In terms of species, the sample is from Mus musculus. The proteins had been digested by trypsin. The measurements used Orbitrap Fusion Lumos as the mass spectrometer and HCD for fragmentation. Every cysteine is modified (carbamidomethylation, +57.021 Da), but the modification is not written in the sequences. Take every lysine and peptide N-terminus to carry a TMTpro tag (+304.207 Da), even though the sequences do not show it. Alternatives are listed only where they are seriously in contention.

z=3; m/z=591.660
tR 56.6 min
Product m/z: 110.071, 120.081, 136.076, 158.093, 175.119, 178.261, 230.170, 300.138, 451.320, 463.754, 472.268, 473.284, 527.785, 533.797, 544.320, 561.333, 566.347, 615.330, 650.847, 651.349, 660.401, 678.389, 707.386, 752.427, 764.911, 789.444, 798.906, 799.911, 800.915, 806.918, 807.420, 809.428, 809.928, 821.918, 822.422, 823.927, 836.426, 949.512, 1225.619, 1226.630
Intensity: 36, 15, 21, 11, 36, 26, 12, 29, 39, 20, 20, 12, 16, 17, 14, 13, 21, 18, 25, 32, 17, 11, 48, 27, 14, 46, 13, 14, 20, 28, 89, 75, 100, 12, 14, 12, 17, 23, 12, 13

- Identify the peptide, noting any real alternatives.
  SRFELEYALNAR (0.99)

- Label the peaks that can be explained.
  707.39 y6; 175.12 y1; 651.35 b8^2+ isotope; 650.85 b8^2+; 949.51 y8; 136.08 imm(Y); 615.33 b7^2+; 836.43 y7; 533.80 b6^2+; 120.08 imm(F); 544.32 y5; 1226.63 y10 isotope; 1225.62 y10; 473.28 y4; 158.09 y1-17; 678.39 b3-17

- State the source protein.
  Serine/threonine-protein kinase TNNI3K (Tnni3k, Q5GIG6), residues 764 to 775.

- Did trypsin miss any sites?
  1, located after R2.

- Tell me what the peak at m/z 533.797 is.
  m/z: 533.797 | Ion: b6^2+ | Description: the first 6 residues (SRFELE), charge 2+